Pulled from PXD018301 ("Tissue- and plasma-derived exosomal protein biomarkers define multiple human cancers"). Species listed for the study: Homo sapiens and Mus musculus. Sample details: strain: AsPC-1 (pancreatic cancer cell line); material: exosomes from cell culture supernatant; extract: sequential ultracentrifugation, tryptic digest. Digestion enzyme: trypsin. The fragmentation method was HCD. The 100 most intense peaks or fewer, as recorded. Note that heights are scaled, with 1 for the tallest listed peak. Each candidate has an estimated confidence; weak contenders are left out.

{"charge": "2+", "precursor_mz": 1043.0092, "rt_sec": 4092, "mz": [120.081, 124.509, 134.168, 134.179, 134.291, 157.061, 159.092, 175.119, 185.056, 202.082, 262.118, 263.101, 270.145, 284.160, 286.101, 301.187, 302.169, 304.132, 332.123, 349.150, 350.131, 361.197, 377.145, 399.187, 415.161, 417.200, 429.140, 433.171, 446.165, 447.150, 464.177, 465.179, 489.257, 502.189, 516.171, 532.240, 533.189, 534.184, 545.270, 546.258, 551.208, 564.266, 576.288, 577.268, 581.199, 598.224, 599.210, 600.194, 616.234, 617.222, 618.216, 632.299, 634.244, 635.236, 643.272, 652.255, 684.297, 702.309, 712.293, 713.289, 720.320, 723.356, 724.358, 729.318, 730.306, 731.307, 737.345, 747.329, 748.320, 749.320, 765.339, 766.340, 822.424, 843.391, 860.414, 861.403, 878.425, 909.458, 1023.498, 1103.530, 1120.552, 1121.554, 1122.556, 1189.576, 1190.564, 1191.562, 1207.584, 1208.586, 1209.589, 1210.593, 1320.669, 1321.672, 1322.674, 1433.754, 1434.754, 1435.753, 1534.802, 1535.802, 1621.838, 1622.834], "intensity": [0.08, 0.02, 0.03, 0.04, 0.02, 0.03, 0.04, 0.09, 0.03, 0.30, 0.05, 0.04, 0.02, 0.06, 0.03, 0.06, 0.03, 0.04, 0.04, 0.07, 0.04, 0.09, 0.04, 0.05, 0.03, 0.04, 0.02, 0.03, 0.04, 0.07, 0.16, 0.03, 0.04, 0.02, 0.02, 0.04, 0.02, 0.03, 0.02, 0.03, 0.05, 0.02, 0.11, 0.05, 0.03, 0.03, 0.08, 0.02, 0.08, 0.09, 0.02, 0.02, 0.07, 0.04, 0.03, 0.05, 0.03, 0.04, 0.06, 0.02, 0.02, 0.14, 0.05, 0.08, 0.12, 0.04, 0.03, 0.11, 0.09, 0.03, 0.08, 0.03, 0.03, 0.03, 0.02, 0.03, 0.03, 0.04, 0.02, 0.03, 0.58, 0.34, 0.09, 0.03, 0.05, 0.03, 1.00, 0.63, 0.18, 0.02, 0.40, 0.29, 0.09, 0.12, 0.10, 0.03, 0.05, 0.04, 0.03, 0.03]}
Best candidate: SNFDSTLISPNSVFSQWR (0.99)
Mods: none; Chemical formula: C93H137N25O30; Monoisotopic mass: 2083.9963 Da; Error: +3.6 ppm; Observed mass: 2084.004 Da
Ion assignments:
ion	m/z
y1	175.119
y2	361.197
y3	489.257
y4	576.288
y5	723.356
y6	822.424
y7	909.458
y8	1023.498
y9	1120.552
y10	1207.584
y11	1320.669
y12	1433.754
y13	1534.802
y14	1621.838
b2	202.082
b3	349.150
b4	464.177
b5	551.208
b6	652.255
b7	765.339
b8	878.425
y9-NH3	1103.530
y10-H2O	1189.576
y10-NH3	1190.564
b2-NH3	185.056
b3-NH3	332.123
b4-H2O	446.165
b4-NH3	447.150
b5-NH3	534.184
b6-H2O	634.244
b6-NH3	635.236
b7-H2O	747.329
b7-NH3	748.320
b8-H2O	860.414
b8-NH3	861.403
a7	737.345
int(NF)	262.118
int(FD)	263.101
int(STL-H2O)	284.160
int(STL)	302.169
int(NFD)	377.145
int(DSTL)	417.200
int(PNSVF)	545.270
int(PNSVFS)	632.299
immonium F	120.081
immonium W	159.092
b4 isotope	465.179
y5 isotope	724.358
b7-NH3 isotope	749.320
b7 isotope	766.340
y9 isotope	1121.554
y9 2nd isotope	1122.556
y10-NH3 isotope	1191.562
y10 isotope	1208.586
y10 2nd isotope	1209.589
y10 3rd isotope	1210.593
y11 isotope	1321.672
y11 2nd isotope	1322.674
y12 isotope	1434.754
y12 2nd isotope	1435.753
y13 isotope	1535.802
y14 isotope	1622.834